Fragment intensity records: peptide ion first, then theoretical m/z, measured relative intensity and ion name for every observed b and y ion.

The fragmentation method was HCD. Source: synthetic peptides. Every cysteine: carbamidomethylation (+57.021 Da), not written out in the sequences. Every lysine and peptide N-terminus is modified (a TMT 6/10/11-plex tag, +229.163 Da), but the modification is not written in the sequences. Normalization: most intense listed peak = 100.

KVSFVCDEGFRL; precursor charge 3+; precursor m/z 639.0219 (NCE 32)
132.10	3 [y(1)]
288.20	1 [y(2)]
294.22	14 [b(1)^2+]
343.75	13 [b(2)^2+]
387.27	21 [b(3)^2+]
435.27	1 [y(3)]
448.70	2 [y(7)^2+]
460.80	23 [b(4)^2+]
492.29	18 [y(4)]
510.34	23 [b(5)^2+]
587.43	3 [b(1)]
590.35	11 [b(6)^2+]
621.34	46 [y(5)]
647.87	100 [b(7)^2+]
712.39	22 [b(8)^2+]
736.36	5 [y(6)]
740.90	19 [b(9)^2+]
773.53	1 [b(3)]
814.43	6 [b(10)^2+]
896.39	12 [y(7)]
920.60	2 [b(4)]
995.46	5 [y(8)]
1019.67	2 [b(5)]
1142.53	4 [y(9)]
1229.56	5 [y(10)]
1328.63	2 [y(11)]

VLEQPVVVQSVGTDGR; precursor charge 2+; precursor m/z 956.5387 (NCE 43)
175.12	16 [y(1)]
232.14	100 [y(2)]
329.24	75 [b(1)]
347.17	5 [y(3)]
442.32	39 [b(2)]
448.22	2 [y(4)]
505.24	6 [y(5)]
571.37	48 [b(3)]
604.30	3 [y(6)]
691.34	6 [y(7)]
699.42	43 [b(4)]
796.48	4 [b(5)]
819.40	3 [y(8)]
895.55	11 [b(6)]
918.46	5 [y(9)]
994.61	7 [b(7)]
1017.53	4 [y(10)]
1213.65	14 [y(12)]
1341.71	4 [y(13)]
1583.84	3 [y(15)]

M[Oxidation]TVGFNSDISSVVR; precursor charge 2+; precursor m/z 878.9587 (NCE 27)
175.12	37 [y(1)]
274.19	5 [y(2)]
373.26	3 [y(3)]
377.21	29 [b(1)]
460.29	3 [y(4)]
478.25	12 [b(2)]
547.32	8 [y(5)]
577.32	24 [b(3)]
634.34	5 [b(4)]
660.40	100 [y(6)]
775.43	4 [y(7)]
781.41	9 [b(5)]
862.46	7 [y(8)]
895.45	4 [b(6)]
976.51	9 [y(9)]
1097.51	32 [b(8)]
1123.57	6 [y(10)]
1180.60	28 [y(11)]
1210.60	3 [b(9)]
1279.66	16 [y(12)]
1297.63	2 [b(10)]
1380.71	13 [y(13)]
1582.80	3 [b(13)]

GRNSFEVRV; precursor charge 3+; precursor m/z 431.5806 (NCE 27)
118.09	4 [y(1)]
222.15	14 [b(2)^2+]
274.19	16 [y(2)]
279.17	9 [b(3)^2+]
322.69	7 [b(4)^2+]
325.19	4 [y(5)^2+]
373.26	43 [y(3)]
396.22	7 [b(5)^2+]
460.74	100 [b(6)^2+]
502.30	32 [y(4)]
510.28	19 [b(7)^2+]
649.37	12 [y(5)]
736.40	7 [y(6)]
850.44	4 [y(7)]
920.48	1 [b(6)]